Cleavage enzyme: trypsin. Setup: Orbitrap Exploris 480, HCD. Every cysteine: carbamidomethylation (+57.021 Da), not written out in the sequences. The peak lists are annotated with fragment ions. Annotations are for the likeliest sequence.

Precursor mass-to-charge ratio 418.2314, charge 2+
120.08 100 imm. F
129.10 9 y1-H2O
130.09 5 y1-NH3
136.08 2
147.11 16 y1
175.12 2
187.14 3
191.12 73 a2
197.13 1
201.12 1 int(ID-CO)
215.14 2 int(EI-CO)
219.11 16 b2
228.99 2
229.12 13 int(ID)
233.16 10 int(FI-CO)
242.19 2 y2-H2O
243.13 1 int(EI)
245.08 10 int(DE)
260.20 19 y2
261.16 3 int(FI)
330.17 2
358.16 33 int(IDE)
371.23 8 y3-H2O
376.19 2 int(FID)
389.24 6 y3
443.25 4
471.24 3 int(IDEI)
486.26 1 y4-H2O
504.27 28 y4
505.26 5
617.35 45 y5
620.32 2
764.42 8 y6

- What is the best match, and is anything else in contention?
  {"AFIDEIK": 0.99}

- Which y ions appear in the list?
  y1, y2, y3, y4, y5 and y6.

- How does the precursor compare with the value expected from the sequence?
  Against the calculated m/z of 418.2316, the error is -0.6 ppm.

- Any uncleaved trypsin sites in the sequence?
  No.

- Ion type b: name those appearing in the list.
  b2.